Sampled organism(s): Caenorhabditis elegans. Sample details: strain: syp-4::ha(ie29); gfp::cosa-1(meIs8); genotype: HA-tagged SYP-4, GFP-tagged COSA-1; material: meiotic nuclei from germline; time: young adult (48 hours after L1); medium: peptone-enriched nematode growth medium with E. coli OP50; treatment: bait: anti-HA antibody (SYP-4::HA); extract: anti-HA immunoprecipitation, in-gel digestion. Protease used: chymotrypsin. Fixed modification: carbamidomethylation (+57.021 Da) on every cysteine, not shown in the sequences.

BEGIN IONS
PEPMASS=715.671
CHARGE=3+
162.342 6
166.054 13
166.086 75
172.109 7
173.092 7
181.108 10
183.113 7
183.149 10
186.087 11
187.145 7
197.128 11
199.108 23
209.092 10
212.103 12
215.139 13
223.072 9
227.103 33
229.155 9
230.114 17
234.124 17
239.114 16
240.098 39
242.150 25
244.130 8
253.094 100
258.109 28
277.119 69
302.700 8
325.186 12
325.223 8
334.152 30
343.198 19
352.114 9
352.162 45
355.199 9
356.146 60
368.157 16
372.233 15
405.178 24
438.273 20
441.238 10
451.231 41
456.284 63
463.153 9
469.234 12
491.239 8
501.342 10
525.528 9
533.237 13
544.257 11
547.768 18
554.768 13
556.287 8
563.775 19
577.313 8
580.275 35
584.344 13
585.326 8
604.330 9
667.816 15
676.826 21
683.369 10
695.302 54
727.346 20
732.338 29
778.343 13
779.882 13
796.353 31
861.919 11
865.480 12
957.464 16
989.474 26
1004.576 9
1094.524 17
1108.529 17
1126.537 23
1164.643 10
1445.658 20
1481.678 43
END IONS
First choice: HDVVEDTKTTPEEIQQEF [secure]
Theoretical neutral mass: 2143.9910 Da
Backbone bonds with an ion: 11 of 17
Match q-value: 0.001
Neutral mass: 2143.991 Da
Residues the ladder does not order: H1-D2, K8-T10, P11-E12, I14-Q15, Q16-E17
Peak identities:
m/z 253.094: b2
m/z 166.086: y1
m/z 277.119: y2-H2O
m/z 356.146: int PEE
m/z 695.302: b6
m/z 352.162: b3
m/z 1481.678: b13
m/z 451.231: b4
m/z 240.098: int QE-H2O
m/z 580.275: b5
m/z 227.103: int PE
m/z 796.353: b7
m/z 334.152: b3-H2O
m/z 732.338: b13-H2O++
m/z 258.109: int QE
m/z 242.150: int IQ
m/z 405.178: y3-H2O
m/z 199.108: int TP
m/z 1126.537: b10
m/z 676.826: b12++
m/z 563.775: b10++
m/z 1108.529: b10-H2O
m/z 230.114: int QE-CO
m/z 667.816: b12-H2O++
m/z 533.237: y4-H2O
m/z 778.343: b7-H2O
m/z 554.768: b10-H2O++
m/z 861.919: b15++
m/z 209.092: int PE-H2O